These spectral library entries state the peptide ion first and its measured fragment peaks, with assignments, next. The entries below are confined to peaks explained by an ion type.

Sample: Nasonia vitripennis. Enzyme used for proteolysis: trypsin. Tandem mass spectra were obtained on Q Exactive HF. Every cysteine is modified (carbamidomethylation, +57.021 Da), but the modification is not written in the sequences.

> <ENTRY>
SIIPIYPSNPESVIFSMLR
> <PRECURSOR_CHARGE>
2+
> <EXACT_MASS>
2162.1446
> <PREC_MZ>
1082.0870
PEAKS
173.128 0.13 [a2]
175.119 0.08 [y1]
183.149 0.27 [int. IP-CO]
201.123 0.26 [b2]
211.144 0.44 [int. IP]
299.134 0.05 [int. PSN]
314.207 0.08 [b3]
374.207 0.27 [int. PIY]
393.250 0.06 [b4-H2O]
411.261 0.08 [b4]
461.241 0.04 [int. IYPS]
653.344 0.08 [y5]
672.334 0.07 [int. PIYPSN]
738.880 0.12 [y13++]
766.428 0.08 [y6]
820.410 0.24 [y14++]
925.479 0.14 [y16++]
952.526 0.07 [y8]
1178.623 0.40 [y10]
1292.666 0.05 [y11]
1379.694 0.08 [y12]
1476.750 1.00 [y13]
1639.812 0.19 [y14]
1849.965 0.24 [y16]
Match probability: 0.90

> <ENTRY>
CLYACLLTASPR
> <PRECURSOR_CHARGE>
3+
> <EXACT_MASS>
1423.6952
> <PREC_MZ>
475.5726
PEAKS
133.043 0.18 [a1]
136.075 0.18 [Y immonium]
175.119 0.16 [y1]
199.180 0.48 [int. LL-CO]
215.138 0.08 [int. LT]
227.175 0.15 [int. LL]
246.126 0.34 [a2]
255.144 0.14 [y2-NH3]
272.171 0.10 [y2]
274.121 0.14 [b2]
359.202 0.18 [y3]
395.138 0.08 [int. YAC]
430.239 0.30 [y4]
437.183 0.15 [b3]
508.223 0.13 [b4]
531.287 1.00 [y5]
626.360 0.13 [y6-H2O]
644.373 0.19 [y6]
668.253 0.14 [b5]
Match probability: 0.99

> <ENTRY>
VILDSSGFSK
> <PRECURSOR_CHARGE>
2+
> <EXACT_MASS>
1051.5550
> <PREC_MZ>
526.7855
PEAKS
84.081 0.24 [K-NH3 immonium]
86.097 0.86 [L/I immonium]
120.081 0.14 [F immonium]
129.102 0.46 [y1-H2O]
130.086 0.06 [y1-NH3]
147.112 0.12 [y1]
185.164 1.00 [a2]
201.123 0.15 [int. LD-CO]
213.159 0.39 [b2]
229.116 0.09 [int. LD]
234.144 0.06 [y2]
438.230 0.06 [y4]
612.297 0.17 [y6]
727.321 0.23 [y7]
840.407 0.57 [y8]
Match probability: 0.99